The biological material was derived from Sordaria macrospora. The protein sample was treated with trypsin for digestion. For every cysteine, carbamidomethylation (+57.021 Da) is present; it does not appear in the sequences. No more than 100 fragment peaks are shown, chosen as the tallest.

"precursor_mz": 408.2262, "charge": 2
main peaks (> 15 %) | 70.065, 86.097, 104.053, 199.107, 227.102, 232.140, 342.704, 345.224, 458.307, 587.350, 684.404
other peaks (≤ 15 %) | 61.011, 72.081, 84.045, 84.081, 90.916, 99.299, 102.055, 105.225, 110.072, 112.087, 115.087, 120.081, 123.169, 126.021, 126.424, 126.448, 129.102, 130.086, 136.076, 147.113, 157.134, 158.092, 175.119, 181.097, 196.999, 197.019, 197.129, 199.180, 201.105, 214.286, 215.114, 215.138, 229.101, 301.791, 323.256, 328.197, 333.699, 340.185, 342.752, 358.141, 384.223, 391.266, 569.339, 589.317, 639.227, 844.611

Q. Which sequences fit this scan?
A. MPEILGR
ID confidence: near certain, 99%

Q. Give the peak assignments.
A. 175.12 -> y1; 232.14 -> y2; 345.22 -> y3; 458.31 -> y4; 587.35 -> y5; 684.40 -> y6; 342.70 -> y6^2; 229.10 -> b2; 358.14 -> b3; 158.09 -> y1-17; 215.11 -> y2-17; 328.20 -> y3-17; 569.34 -> y5-18; 333.70 -> y6-18^2; 201.11 -> a2; 199.11 -> internal-PE-28; 227.10 -> internal-PE; 340.19 -> internal-PEI; 70.07 -> immonium P; 84.05 -> immonium E-18; 86.10 -> immonium L/I; 102.06 -> immonium E; 104.05 -> immonium M; 112.09 -> immonium R-17

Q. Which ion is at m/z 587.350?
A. That's y5 at m/z 587.350, in other words the last 5 residues (EILGR), charge 1+.